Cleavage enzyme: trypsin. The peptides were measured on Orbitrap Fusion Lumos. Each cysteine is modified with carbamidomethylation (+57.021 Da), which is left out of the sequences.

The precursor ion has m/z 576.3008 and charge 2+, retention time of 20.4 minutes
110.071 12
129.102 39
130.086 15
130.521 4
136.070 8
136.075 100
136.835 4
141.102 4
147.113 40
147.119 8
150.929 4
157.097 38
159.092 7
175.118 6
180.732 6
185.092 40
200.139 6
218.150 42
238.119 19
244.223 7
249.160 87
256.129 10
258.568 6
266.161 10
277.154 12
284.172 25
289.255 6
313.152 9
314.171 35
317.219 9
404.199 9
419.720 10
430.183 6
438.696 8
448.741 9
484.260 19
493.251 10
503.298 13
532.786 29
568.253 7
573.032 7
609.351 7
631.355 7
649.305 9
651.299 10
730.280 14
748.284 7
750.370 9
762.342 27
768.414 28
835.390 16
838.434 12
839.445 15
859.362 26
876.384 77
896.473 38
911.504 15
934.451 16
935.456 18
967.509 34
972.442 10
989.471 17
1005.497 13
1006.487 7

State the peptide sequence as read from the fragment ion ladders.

The precursor is at m/z 576.3008, its charge is 2+, and its neutral mass is 1150.587 Da.

The y ladder begins at 19.018 (water plus a proton) and is read from the C-terminus:
y1 147.113: +128.095 = K
y2 218.150: +71.037 = A
y3 317.219: +99.069 = V
y4 503.298: +186.079 = W
y5 631.355: +128.057 = Q
y6 768.414: +137.059 = H
y7 839.445: +71.031 = A
y8 896.473: +57.028 = G
y9 967.509: +71.036 = A
Last y -> MH+ (whole peptide): 184.09 = tentatively P + S, order unknown

b series, read from the N-terminus, starting from a proton (1.007):
b2 185.092: +184.085 = tentatively P + S, order unknown
b3 256.129: +71.037 = A
b4 313.152: +57.023 = G
b 649.305: +336.153 = a gap (residues unknown)
b 835.390: +186.085 = W
b 934.451: +99.061 = V
b 1005.497: +71.046 = A
Interval from the last b ion to the full peptide (MH+ less H2O): 128.09 = K

What the steps support is <184.085>AGAHQWVAK; they leave the rest open.

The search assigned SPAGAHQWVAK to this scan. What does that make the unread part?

184.085 Da is SP, whose residues add up to 184.085.
The whole peptide comes to 1150.588 Da, against 1150.587 measured.

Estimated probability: 99%
Peak identities:
* 218.150 = y2
* 185.092 = b2
* 147.113 = y1
* 129.102 = y1-18
* 157.097 = a2
* 896.473 = y8
* 967.509 = y9
* 532.786 = y10^2
* 768.414 = y6
* 238.119 = b3-18
* 484.260 = y9^2
* 935.456 = b9+i
* 934.451 = b9
* 835.390 = b8
* 839.445 = y7
* 130.086 = y1-17
* 1005.497 = b10
* 503.298 = y4
* 110.071 = imm(H)
* 256.129 = b3
* 448.741 = y8^2
* 317.219 = y3
* 649.305 = b7
* 313.152 = b4
* 631.355 = y5
* 159.092 = imm(W)
* 200.139 = y2-18